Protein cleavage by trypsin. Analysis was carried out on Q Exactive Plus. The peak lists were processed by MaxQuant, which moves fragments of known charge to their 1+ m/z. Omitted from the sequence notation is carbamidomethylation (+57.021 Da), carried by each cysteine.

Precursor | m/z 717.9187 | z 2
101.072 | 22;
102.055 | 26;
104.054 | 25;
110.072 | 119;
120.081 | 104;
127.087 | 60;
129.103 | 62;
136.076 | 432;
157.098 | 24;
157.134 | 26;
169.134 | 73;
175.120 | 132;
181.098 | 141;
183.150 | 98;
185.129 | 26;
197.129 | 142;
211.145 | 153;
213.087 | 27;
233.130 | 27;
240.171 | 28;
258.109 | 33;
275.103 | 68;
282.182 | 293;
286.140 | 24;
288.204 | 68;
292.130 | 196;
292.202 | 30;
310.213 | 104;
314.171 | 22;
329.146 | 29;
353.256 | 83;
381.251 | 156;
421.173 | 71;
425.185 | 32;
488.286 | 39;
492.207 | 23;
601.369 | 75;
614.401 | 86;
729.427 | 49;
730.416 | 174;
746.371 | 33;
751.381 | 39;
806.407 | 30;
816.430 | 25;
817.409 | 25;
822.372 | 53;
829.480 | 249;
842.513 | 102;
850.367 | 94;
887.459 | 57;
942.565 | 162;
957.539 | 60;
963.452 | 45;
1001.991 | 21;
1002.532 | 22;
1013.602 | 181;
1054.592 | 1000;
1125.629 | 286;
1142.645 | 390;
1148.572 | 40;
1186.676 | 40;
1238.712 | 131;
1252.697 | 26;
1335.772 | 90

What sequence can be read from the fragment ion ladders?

Precursor m/z 717.9187 at 2+ works out to 1433.823 Da neutral mass.

y series, C-terminal end first, starting from the mass of water plus a proton (19.018):
y1 175.120: +156.102 = R
y(n) 614.401: +439.281 = a stretch of undetermined residues
y(n) 729.427: +115.026 = D
y(n) 842.513: +113.086 = L/I
y(n) 957.539: +115.026 = D
y(n) 1054.592: +97.053 = P
y(n) 1125.629: +71.037 = A
y(n) 1238.712: +113.083 = L/I
y(n) 1335.772: +97.060 = P
How far from the last y ion to MH+? 99.06 = V

Reading from the N-terminal end, the b series starts at a proton (1.007):
b2 197.129: +196.122 = possibly P + V
b3 310.213: +113.084 = L/I
b4 381.251: +71.038 = A

These singly charged ions give only part of the sequence: VPLAPDLD[439.281]R. Mass does not tell L from I, so L stands for either.

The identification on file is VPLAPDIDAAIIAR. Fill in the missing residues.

AAIIA accounts for the 439.281 gap (calc. 439.279).
Calculated mass 1433.824 Da; observed 1433.823 Da.

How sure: 98%
Explained peaks: {"169.134": "a2", "175.120": "y1", "197.129": "b2", "258.109": "internal DAA", "282.182": "internal PLA", "292.202": "b3-H2O", "310.213": "b3", "353.256": "a4", "381.251": "b4", "614.401": "y6", "729.427": "y7", "842.513": "y8", "957.539": "y9", "1054.592": "y10", "1125.629": "y11", "1238.712": "y12", "1335.772": "y13"}